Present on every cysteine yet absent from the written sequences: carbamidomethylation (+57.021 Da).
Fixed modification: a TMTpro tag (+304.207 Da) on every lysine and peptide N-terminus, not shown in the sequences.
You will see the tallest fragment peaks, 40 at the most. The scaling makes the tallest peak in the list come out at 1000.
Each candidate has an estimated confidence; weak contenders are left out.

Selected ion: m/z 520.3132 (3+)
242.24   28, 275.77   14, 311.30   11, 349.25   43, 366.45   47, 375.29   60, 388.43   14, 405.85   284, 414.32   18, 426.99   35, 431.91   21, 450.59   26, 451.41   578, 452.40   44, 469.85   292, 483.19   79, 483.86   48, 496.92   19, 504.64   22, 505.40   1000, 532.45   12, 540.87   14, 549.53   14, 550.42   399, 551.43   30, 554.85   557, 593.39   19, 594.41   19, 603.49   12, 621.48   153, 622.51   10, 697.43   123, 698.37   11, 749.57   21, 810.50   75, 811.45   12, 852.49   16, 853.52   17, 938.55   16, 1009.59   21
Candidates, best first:
1) NMFLQAVK (confidence 99%)
Mods: only the fixed ones
Formula: C59[13C]14H121N13[15N]4O17S
Theoretical neutral mass: 1557.9198 Da
Mass error: -1.3 ppm
Explained intensity: 89%
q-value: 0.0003
Species: Homo sapiens
Ion assignments:
242.24   28 <unassigned>, 275.77   14 <unassigned>, 311.30   11 <unassigned>, 349.25   43 <b3²⁺>, 366.45   47 <y4-H2O²⁺>, 375.29   60 <y4²⁺>, 388.43   14 <unassigned>, 405.85   284 <b4²⁺>, 414.32   18 <unassigned>, 426.99   35 <unassigned>, 431.91   21 <y5²⁺>, 450.59   26 <unassigned>, 451.41   578 <y1>, 452.40   44 <y1 13C>, 469.85   292 <b5²⁺>, 483.19   79 <unassigned>, 483.86   48 <unassigned>, 496.92   19 <unassigned>, 504.64   22 <unassigned>, 505.40   1000 <y6²⁺ or b6²⁺>, 532.45   12 <unassigned>, 540.87   14 <unassigned>, 549.53   14 <unassigned>, 550.42   399 <y2>, 551.43   30 <y2 13C>, 554.85   557 <b7²⁺>, 593.39   19 <unassigned>, 594.41   19 <unassigned>, 603.49   12 <unassigned>, 621.48   153 <y3>, 622.51   10 <y3 13C>, 697.43   123 <b3>, 698.37   11 <b3 13C>, 749.57   21 <y4>, 810.50   75 <b4>, 811.45   12 <b4 13C>, 852.49   16 <unassigned>, 853.52   17 <unassigned>, 938.55   16 <b5>, 1009.59   21 <unassigned>

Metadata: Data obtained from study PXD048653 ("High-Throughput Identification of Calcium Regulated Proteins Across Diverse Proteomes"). Organism of origin: Homo sapiens. Recorded for this sample: strain: HEK293T; material: cell lysate, soluble fraction after heating; treatment: thermal gradient 42-62 °C (PISA); fraction: 3. Digest: trypsin. Instrument: Orbitrap Eclipse (fragmentation by CID). Fragment masses are of low resolution, good to about 0.5 m/z.